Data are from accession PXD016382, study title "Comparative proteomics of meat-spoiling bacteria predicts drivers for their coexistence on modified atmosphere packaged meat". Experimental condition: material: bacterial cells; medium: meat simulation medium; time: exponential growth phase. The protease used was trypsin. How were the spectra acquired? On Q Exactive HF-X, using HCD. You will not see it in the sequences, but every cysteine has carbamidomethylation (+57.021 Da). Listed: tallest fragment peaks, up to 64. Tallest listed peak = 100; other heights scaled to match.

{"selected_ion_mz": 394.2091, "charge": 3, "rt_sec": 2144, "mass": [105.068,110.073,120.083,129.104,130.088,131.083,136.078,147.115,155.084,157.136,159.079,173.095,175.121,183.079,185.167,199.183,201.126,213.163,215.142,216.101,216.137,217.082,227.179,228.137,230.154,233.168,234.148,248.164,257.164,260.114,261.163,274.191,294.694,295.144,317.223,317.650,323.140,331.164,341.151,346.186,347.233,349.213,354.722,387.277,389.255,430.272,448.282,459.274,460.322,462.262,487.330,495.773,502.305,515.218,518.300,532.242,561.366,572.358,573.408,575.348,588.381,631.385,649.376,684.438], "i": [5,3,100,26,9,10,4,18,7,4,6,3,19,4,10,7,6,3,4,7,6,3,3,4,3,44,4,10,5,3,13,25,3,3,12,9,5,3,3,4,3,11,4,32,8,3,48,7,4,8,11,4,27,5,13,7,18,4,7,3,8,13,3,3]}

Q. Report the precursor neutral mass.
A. That works out to 1179.605 Da: (m/z − 1.00728) × 3.

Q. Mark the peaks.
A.
mz,ion
120.083,imm. F
387.277,y3
502.305,y4
274.191,y2
175.121,y1
532.242,b5
216.137,b2
515.218,b5-NH3
257.164,y2-NH3
649.376,y5
331.164,b3

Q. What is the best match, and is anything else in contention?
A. SKDSNFDIVR (confidence 0.99)

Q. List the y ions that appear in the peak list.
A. y1, y2, y3, y4 and y5.

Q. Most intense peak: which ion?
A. Ion imm. F is the peak at m/z 120.083: the immonium ion of phenylalanine.

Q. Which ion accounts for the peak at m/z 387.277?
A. The peak at m/z 387.277 is y3: the last 3 residues (IVR), charge 1+.

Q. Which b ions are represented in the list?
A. b2, b3 and b5.